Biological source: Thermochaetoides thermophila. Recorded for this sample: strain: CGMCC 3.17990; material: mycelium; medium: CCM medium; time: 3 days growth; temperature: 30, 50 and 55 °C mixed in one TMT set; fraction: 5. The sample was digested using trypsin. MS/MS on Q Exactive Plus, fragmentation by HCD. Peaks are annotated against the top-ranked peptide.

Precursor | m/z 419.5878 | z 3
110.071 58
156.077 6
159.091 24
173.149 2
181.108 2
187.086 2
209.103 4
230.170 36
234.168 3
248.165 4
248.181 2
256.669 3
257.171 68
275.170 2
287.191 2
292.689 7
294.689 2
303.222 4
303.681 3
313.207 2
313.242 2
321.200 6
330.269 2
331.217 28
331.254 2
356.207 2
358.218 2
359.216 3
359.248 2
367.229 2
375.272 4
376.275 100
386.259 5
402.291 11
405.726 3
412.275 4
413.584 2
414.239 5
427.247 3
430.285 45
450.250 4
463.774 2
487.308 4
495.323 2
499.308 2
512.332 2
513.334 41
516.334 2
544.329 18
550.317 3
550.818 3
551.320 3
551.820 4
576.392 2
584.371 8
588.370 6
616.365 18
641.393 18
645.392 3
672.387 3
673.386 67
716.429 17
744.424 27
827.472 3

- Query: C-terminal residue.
  The residue is lysine (K).

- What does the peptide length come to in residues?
  Residue count: 7.

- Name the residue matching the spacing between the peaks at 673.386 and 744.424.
  Subtraction gives 71.038, which matches the residue mass of alanine (A) (71.037).

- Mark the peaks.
  * 110.07 = H immonium
* 159.09 = W immonium
* 181.11 = int AH-CO
* 209.10 = int AH
* 230.17 = intact tag
* 257.17 = y2++
* 292.69 = y3++
* 303.22 = a1
* 321.20 = y4++
* 331.22 = b1
* 359.25 = y1-NH3
* 376.28 = y1
* 402.29 = a2
* 405.73 = y5-NH3++
* 412.28 = b2-H2O
* 413.58 = prec-H2O+++
* 414.24 = y5++
* 430.29 = b2
* 463.77 = y6++
* 495.32 = y2-H2O
* 513.33 = y2
* 584.37 = y3
* 588.37 = a3
* 616.37 = b3
* 641.39 = y4
* 645.39 = a4
* 673.39 = b4
* 716.43 = a5
* 744.42 = b5
* 827.47 = y5

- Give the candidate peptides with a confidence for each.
  [TMT6plex]-TVWGAHK[TMT6plex]
Assignment confidence: almost certain

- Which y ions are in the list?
  y1, y2, y3, y4, y5 and y6.

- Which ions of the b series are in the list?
  b1, b2, b3, b4 and b5.

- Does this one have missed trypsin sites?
  None present.